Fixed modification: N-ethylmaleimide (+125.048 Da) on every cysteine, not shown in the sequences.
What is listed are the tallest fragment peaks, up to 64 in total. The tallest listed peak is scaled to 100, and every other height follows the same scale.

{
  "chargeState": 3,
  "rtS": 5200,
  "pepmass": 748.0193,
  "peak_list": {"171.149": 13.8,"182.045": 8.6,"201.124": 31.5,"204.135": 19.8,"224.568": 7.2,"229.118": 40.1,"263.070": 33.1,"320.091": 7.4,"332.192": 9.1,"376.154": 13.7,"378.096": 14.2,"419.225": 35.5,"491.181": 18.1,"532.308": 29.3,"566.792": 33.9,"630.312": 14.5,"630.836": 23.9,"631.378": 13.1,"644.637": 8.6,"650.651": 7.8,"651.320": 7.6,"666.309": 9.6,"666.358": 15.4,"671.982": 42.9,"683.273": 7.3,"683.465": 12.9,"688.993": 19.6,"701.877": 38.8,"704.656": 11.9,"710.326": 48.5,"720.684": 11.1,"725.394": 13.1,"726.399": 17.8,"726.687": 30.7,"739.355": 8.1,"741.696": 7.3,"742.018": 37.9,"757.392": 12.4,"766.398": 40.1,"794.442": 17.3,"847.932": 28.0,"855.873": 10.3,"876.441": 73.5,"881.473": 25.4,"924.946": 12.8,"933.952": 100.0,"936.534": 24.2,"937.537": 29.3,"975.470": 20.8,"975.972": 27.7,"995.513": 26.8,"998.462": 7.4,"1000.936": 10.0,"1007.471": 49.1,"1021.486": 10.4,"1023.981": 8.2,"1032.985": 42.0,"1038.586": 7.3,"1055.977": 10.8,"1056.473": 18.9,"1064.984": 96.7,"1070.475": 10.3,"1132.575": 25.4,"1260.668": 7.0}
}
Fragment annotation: 204.135 [y2] | 332.192 [y3] | 419.225 [y4] | 532.308 [y5] | 631.378 [y6] | 794.442 [y7] | 881.473 [y8] | 995.513 [y9] | 1132.575 [y10] | 566.792 [y10++] | 1260.668 [y11] | 630.836 [y11++] | 666.358 [y12++] | 701.877 [y13++] | 766.398 [y14++] | 847.932 [y15++] | 876.441 [y16++] | 933.952 [y17++] | 1007.471 [y18++] | 671.982 [y18+++] | 1064.984 [y19++] | 710.326 [y19+++] | 229.118 [b2] | 376.154 [b3] | 491.181 [b4] | 855.873 [b15++] | 757.392 [y14-H2O++] | 924.946 [y17-H2O++] | 975.470 [y18-CH4SO++] | 998.462 [y18-H2O++] | 1032.985 [y19-CH4SO++] | 1055.977 [y19-H2O++] | 1056.473 [y19-NH3++] | 201.124 [a2] | 726.687 [precursor-CH4SO+++] | 742.018 [precursor-H2O+++] | 263.070 [internal DM[Oxidation]] | 320.091 [internal M[Oxidation]DG] | 378.096 [internal DM[Oxidation]D] | 975.972 [y18-CH4SO++ isotope]
Peptide: IDM[Oxidation]DGYEAAKHNSYVLSQGK
Reliability: confident
Mods: oxidation on M3
Explained intensity: 81%
Bond coverage: 18 of 19
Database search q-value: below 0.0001
Residues the ladder does not order: G19-K20

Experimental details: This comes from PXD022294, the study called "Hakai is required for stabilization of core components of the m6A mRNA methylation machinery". This one is from Drosophila melanogaster. Protease used: trypsin. The mass spectrometer used was Q Exactive Plus, with HCD as the fragmentation method.